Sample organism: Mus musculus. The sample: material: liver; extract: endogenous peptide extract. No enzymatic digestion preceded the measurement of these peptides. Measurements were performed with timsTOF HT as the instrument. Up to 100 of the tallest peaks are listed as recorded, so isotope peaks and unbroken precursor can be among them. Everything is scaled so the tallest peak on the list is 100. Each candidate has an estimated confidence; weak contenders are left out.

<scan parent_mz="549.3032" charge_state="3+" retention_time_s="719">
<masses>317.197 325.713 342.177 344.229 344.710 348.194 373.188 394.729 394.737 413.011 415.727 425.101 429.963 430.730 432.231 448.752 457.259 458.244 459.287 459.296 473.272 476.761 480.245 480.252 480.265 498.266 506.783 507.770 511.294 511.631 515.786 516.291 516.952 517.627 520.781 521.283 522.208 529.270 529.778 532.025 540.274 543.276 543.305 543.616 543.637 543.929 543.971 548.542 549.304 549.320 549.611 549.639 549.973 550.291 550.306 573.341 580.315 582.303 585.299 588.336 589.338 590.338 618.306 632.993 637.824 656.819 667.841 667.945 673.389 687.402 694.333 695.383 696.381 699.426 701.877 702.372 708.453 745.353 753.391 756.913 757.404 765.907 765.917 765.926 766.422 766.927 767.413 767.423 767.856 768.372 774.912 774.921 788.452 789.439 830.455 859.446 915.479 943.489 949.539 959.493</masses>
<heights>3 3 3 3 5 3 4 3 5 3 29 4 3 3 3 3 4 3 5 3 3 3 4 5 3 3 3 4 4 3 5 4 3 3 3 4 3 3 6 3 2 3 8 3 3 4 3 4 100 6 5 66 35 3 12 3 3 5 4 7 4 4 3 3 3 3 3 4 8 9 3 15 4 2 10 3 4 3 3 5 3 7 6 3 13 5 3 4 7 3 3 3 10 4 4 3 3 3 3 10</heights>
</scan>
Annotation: 459.296 (y4+) | 588.336 (y5+) | 687.402 (y6+) | 788.452 (y7+) | 394.729 (y7++) | 582.303 (b5+) | 695.383 (b6+) | 348.194 (b6++) | 959.493 (b8+) | 480.252 (b8++) | 529.778 (b9++) | 637.824 (b11++) | 701.877 (b12++) | 765.917 (b13++) | 520.781 (b9-H2O++) | 585.299 (b10-H2O++) | 756.913 (b13-H2O++) | 757.404 (b13-NH3++) | 543.305 (p-H2O+++) | 549.304 (p+++) | 344.229 (internal SKK) | 473.272 (internal ESKK) | 543.637 (p-H2O+++ isotope) | 543.971 (p-H2O+++ 2nd isotope) | 549.639 (p+++ isotope) | 549.973 (p+++ 2nd isotope) | 550.306 (p+++ 3rd isotope) | 589.338 (y5+ isotope) | 696.381 (b6+ isotope)
Peptide call: (pyro)-QKRADLYTVESKKP
Conf.: high, 99%
Lower-ranked matches: nothing close
Mods: cyclisation to pyroglutamate on the N-terminus | Molecular formula: C73H120N20O23 | Calculated mass: 1644.8835 Da | Backbone bonds with an ion: 9 of 13 | Organism: Mus musculus | Residues whose order the peaks leave open: Q1-D5